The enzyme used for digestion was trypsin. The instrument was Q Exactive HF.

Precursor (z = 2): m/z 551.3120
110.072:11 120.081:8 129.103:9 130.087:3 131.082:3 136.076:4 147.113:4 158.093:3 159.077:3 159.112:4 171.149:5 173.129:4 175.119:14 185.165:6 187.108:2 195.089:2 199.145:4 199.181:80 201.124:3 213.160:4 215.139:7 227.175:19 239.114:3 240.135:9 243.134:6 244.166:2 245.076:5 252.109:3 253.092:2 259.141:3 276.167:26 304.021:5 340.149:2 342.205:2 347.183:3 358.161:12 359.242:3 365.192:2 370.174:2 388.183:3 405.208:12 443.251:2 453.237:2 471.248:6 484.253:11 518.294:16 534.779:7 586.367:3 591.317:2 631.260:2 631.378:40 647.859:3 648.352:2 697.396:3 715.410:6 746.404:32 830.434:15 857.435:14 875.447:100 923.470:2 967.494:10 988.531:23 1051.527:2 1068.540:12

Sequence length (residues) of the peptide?
A total of 9 residues.

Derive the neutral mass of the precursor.
The value is 1100.609 Da, the product of (m/z − 1.00728) and 2.

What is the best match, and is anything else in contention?
IIEDLIETR
Probability correct: 99%

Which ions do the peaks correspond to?
ion	m/z
y7	875.447
a2	199.181
y5	631.378
y6	746.404
y2	276.167
y8	988.531
b2	227.175
y4	518.294
y1	175.119
y7-H2O	857.435
y3	405.208
IED internal	358.161
IE-CO internal	215.139
IE internal	243.134
b4	471.248
ED internal	245.076
y1-NH3	158.093
y2-NH3	259.141
y3-NH3	388.183
a4	443.251
y6-NH3++	365.192
b4-H2O	453.237
DLI internal	342.205
IED-H2O internal	340.149

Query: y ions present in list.
y1, y2, y3, y4, y5, y6, y7 and y8.

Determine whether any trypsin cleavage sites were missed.
Zero missed sites.